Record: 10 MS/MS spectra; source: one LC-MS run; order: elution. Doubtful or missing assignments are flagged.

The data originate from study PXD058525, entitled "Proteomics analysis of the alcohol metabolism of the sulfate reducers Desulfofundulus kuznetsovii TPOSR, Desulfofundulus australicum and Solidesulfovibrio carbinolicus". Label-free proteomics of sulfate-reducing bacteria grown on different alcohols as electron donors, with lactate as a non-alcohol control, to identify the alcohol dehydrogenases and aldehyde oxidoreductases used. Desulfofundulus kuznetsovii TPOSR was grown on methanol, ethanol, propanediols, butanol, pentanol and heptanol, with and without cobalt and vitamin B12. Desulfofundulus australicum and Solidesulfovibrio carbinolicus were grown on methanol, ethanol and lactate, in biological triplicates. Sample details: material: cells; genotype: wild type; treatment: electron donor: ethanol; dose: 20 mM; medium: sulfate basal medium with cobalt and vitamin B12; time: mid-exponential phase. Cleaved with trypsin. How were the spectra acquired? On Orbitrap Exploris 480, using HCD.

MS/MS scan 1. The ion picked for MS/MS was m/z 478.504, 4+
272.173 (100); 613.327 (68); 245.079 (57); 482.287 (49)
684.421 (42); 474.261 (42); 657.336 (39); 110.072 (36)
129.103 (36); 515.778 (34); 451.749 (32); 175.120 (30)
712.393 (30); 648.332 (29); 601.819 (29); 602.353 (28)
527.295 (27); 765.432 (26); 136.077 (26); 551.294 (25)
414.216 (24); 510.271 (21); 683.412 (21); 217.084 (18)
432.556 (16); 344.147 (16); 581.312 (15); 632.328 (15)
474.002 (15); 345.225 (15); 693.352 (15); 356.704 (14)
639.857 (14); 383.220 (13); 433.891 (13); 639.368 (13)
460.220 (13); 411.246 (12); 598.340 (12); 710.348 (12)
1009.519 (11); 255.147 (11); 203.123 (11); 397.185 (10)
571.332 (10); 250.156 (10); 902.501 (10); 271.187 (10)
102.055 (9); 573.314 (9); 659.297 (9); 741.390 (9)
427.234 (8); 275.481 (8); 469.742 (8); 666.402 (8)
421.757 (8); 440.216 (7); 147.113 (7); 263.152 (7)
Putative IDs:
1. QRELAET[-18.0106]AGAHYKEVAR, tentative
2. QRELAE[-18.0106]TAGAHYKEVAR, tentative
From protein: Protein translocase subunit SecA (secA, A0A4P6HRF0); Location: 692-708
Identified fragments for the first candidate: 175.120 y(1), 345.225 y(3), 474.261 y(4), 602.353 y(5), 765.432 y(6), 383.220 y(6)^2+, 902.501 y(7), 451.749 y(7)^2+, 515.778 y(9)^2+, 551.294 y(10)^2+, 657.336 y(12)^2+, 414.216 b(3), 527.295 b(4), 598.340 b(5), 469.742 b(9)^2+, 1009.519 b(10), 648.332 y(12)-18^2+, 397.185 b(3)-17, 510.271 b(4)-17, 255.147 b(4)-18^2+, 581.312 b(5)-17, 710.348 b(6)-17, 474.002 prec-18^4+, 102.055 imm E, 110.072 imm H, 136.077 imm Y

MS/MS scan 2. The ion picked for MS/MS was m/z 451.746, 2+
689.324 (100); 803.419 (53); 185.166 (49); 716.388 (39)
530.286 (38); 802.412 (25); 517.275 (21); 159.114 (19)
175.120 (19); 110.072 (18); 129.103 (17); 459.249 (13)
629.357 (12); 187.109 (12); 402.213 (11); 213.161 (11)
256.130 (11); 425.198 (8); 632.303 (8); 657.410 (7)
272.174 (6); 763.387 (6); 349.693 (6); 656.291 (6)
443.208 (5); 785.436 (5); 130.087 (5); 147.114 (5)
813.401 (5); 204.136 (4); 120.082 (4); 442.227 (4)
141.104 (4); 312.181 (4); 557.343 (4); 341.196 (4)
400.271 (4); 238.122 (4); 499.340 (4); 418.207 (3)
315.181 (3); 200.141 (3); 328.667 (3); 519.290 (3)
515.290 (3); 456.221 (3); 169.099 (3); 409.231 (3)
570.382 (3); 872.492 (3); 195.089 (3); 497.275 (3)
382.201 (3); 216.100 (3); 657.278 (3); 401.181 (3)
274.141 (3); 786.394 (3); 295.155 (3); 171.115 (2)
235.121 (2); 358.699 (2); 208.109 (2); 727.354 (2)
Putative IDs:
1. VSSVAFHR, confident
Formula: C40H63N13O11; Backbone bonds with an ion: 7 of 7; From protein: Phosphoenolpyruvate synthase (C3Y92_12885, A0A4P6HLI7); Location: 73-80; Residues the ladder does not order: none
Identified fragments: 175.120 y(1), 312.181 y(2), 459.249 y(3), 530.286 y(4), 629.357 y(5), 315.181 y(5)^2+, 716.388 y(6), 358.699 y(6)^2+, 803.419 y(7), 402.213 y(7)^2+, 187.109 b(2), 274.141 b(3), 295.155 y(2)-17, 442.227 y(3)-17, 349.693 y(6)-18^2+, 786.394 y(7)-17, 169.099 b(2)-18, 256.130 b(3)-18, 159.114 a(2), 171.115 int VA, 110.072 imm H, 120.082 imm F

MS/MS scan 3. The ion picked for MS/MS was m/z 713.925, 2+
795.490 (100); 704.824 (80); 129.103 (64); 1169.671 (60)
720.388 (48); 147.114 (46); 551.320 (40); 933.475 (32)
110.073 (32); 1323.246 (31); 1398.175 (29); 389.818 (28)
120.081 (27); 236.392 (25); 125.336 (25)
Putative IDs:
1. KQGGFIPGIRPGAK as its M+1 isotope, tentative
Identified fragments: 147.114 y(1), 795.490 y(8), 1169.671 y(12), 129.103 y(1)-18, 120.081 imm F

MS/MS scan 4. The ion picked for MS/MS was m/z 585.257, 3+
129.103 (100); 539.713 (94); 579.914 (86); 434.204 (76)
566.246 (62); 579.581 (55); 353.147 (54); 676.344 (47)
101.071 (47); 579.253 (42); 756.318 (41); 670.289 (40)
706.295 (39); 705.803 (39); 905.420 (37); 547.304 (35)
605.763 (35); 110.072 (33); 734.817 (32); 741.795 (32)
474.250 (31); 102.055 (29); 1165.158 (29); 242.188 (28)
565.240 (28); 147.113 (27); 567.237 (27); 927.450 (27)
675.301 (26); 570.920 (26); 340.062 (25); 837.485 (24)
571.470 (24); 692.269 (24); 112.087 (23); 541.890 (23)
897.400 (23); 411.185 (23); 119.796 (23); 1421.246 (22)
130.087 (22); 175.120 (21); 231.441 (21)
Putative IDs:
1. GGQTAEAPVGGDEGFAPR + a calcium ion in place of two protons (+37.947 Da) (site open), tentative
Identified fragments: 175.120 y(1), 547.304 y(5), 676.344 y(6), 905.420 y(9), 670.289 y(13)^2+, 705.803 y(14)^2+, 756.318 y(15)^2+, 566.246 y(17)^3+, 579.253 prec-18^3+, 579.581 prec-17^3+, 101.071 imm Q, 102.055 imm E, 112.087 imm R-17, 579.914 prec-17^3+ M+1

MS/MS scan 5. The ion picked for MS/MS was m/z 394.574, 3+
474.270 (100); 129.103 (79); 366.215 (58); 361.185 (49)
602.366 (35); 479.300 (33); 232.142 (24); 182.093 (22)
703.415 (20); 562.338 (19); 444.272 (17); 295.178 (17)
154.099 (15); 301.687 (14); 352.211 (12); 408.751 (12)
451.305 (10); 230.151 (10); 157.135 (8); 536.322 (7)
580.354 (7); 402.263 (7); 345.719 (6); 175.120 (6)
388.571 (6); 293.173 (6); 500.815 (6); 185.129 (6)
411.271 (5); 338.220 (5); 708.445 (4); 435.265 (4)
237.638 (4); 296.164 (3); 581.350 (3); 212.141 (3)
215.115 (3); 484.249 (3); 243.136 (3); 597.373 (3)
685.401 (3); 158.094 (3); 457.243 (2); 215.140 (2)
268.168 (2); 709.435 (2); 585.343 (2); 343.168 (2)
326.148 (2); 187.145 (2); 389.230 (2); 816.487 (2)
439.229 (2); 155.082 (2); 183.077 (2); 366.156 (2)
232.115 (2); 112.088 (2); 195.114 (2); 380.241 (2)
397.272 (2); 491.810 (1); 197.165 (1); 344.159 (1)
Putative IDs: no reliable match

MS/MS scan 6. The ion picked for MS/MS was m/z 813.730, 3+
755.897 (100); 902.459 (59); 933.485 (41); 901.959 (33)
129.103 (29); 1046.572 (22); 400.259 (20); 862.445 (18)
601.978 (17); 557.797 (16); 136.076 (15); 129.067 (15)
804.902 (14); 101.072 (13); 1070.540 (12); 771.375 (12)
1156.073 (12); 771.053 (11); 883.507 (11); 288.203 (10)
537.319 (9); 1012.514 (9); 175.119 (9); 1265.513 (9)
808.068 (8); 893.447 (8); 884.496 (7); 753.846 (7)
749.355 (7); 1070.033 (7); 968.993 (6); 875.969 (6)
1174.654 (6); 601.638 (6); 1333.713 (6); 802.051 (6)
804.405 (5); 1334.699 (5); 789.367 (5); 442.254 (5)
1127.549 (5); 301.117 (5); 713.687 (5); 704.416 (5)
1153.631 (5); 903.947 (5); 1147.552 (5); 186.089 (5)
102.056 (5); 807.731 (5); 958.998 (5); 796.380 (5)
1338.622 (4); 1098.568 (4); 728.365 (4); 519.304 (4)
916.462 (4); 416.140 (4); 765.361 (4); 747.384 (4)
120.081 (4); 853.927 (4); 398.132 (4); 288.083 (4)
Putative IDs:
1. GAGDDSADDKFWKIALDD[-18.0106]HPGVK, tentative
2. GAGDDSADDKFWKIALD[-18.0106]DHPGVK, tentative
From protein: sulfate adenylyltransferase (sat, A0A4P6HMC6); Location: 138-160
Identified fragments for the first candidate: 400.259 y(4), 537.319 y(5), 749.355 y(7), 862.445 y(8), 933.485 y(9), 1046.572 y(10), 1174.654 y(11), 875.969 y(15)^2+, 968.993 y(17)^2+, 1012.514 y(18)^2+, 1070.033 y(19)^2+, 1127.549 y(20)^2+, 1156.073 y(21)^2+, 129.067 b(2), 186.089 b(3), 301.117 b(4), 416.140 b(5), 1265.513 b(12), 753.846 b(14)^2+, 789.367 b(15)^2+, 129.103 y(1)-18, 916.462 y(9)-17, 1147.552 y(21)-17^2+, 398.132 b(5)-18, 101.072 a(2), 807.731 prec-18^3+, 288.083 int GDD, 120.081 imm F, 808.068 prec-18^3+ M+1, 1070.540 y(19)^2+ M+1

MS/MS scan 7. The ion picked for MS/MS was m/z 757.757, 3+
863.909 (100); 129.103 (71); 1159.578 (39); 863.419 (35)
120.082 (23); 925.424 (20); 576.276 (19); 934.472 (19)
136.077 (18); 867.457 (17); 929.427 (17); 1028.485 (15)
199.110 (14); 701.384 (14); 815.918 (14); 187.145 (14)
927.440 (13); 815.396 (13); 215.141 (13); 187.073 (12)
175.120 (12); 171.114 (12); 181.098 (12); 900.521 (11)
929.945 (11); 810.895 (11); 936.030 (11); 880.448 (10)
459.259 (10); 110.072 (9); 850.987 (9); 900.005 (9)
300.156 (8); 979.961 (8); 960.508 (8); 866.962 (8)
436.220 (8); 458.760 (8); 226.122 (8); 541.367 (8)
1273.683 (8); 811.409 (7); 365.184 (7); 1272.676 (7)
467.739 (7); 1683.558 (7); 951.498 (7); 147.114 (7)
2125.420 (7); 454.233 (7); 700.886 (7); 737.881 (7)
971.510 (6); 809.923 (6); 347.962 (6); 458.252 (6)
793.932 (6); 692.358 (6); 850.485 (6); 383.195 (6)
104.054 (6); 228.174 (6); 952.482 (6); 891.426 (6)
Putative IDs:
1. EGLTAVISVKLPQPQFEGQTK as its M+1 isotope, confident
Formula: C102H168N26O32; Backbone bonds with an ion: 10 of 20; From protein: DNA gyrase subunit B (gyrB, A0A4V0YQB4); Location: 319-339; Residues the ladder does not order: E1-G2, T4-A5, S8-V9, P12-Q13, P14-T20
Identified fragments: 147.114 y(1), 934.472 y(8), 467.739 y(8)^2+, 1159.578 y(10), 1272.676 y(11), 700.886 y(12)^2+, 793.932 y(14)^2+, 850.485 y(15)^2+, 900.005 y(16)^2+, 187.073 b(2), 300.156 b(3), 129.103 y(1)-18, 692.358 y(12)-17^2+, 383.195 b(4)-18, 454.233 b(5)-18, 120.082 imm F, 701.384 y(12)^2+ M+1, 850.987 y(15)^2+ M+1, 1273.683 y(11) M+1

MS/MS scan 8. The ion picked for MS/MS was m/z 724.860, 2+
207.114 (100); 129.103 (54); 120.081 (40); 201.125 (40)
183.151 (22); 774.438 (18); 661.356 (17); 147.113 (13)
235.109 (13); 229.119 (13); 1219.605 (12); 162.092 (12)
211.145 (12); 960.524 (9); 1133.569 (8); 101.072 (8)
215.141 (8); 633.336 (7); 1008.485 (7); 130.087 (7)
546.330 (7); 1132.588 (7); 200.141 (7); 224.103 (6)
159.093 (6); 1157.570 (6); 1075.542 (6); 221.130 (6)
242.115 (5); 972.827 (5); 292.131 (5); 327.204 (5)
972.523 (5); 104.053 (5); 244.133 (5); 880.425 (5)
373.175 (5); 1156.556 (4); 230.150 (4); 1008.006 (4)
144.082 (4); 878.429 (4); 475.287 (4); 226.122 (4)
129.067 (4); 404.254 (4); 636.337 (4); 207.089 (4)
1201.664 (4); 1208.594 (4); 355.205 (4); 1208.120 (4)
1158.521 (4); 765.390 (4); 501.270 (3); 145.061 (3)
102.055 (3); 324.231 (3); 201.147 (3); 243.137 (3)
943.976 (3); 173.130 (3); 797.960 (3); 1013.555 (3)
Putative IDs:
1. DLSGDWLDAATGVK as its M+1 isotope, confident
Formula: C63H98N16O23; Backbone bonds with an ion: 10 of 13; From protein: Glyoxalase (C3Y92_05065, A0A4P6HIK6); Location: 36-49; Residues the ladder does not order: D1-L2, T11-V13
Identified fragments: 147.113 y(1), 404.254 y(4), 475.287 y(5), 546.330 y(6), 661.356 y(7), 774.438 y(8), 960.524 y(9), 1075.542 y(10), 1132.588 y(11), 1219.605 y(12), 229.119 b(2), 373.175 b(4), 129.103 y(1)-18, 130.087 y(1)-17, 201.125 a(2), 226.122 int AAT-18, 244.133 int AAT, 159.093 imm W

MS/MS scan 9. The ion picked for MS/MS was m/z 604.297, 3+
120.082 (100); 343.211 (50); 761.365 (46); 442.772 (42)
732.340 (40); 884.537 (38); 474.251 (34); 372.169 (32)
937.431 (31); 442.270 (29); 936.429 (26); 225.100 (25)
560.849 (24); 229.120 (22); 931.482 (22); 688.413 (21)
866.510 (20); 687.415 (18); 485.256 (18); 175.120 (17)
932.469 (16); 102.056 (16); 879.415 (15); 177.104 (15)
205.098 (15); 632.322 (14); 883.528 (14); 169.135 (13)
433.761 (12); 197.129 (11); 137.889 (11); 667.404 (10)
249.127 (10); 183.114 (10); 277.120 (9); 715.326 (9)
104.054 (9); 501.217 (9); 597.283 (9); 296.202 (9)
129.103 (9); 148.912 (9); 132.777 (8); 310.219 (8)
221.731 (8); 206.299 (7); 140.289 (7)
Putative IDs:
1. SHFLFEIGFEEMPAR as its M+1 isotope, confident
Formula: C84H120N20O23S; Backbone bonds with an ion: 11 of 14; From protein: Glycine--tRNA ligase beta subunit (glyS, A0A4P6HJZ1); Location: 2-16; Residues the ladder does not order: S1-H2, P13-A14
Identified fragments: 175.120 y(1), 343.211 y(3), 474.251 y(4), 732.340 y(6), 879.415 y(7), 936.429 y(8), 225.100 b(2), 372.169 b(3), 485.256 b(4), 632.322 b(5), 761.365 b(6), 931.482 b(8), 229.120 y(4)-17^2+, 177.104 int GF-28, 205.098 int GF, 249.127 int FE-28, 277.120 int FE, 102.056 imm E, 104.054 imm M, 120.082 imm F, 937.431 y(8) M+1

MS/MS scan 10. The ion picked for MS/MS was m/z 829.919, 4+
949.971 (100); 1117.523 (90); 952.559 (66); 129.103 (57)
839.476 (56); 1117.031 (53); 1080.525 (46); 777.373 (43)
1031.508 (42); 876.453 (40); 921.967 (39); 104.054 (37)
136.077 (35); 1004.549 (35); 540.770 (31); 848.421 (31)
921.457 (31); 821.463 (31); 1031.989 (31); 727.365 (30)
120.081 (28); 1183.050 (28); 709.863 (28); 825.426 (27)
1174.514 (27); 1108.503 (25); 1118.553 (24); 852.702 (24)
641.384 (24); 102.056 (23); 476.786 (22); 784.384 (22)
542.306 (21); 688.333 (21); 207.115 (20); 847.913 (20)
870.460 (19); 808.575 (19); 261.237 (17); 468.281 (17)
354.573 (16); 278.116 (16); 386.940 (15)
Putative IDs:
1. NGLRLSPTLMGNYGFEIGDEFKVSSLEEGR as its M+1 isotope, tentative
2. NGLRLSPTLMGN[+0.9840]YGFEIGDEFKVSSLEEGR, doubtful
From protein: Transcriptional regulator (C3Y92_15755, A0A4P6HPC4); Location: 71-100
Identified fragments for the first candidate: 777.373 y(7), 876.453 y(8), 1004.549 y(9), 847.913 y(15)^2+, 921.457 y(16)^2+, 949.971 y(17)^2+, 1031.508 y(18)^2+, 1117.031 y(20)^2+, 641.384 b(6), 839.476 b(8), 952.559 b(9), 476.786 b(9)^2+, 542.306 b(10)^2+, 1108.503 y(20)-17^2+, 821.463 b(8)-18, 468.281 b(9)-17^2+, 825.426 prec-17^4+, 278.116 int NY, 102.056 imm E, 104.054 imm M, 120.081 imm F, 136.077 imm Y, 848.421 y(15)^2+ M+1, 1117.523 y(20)^2+ M+1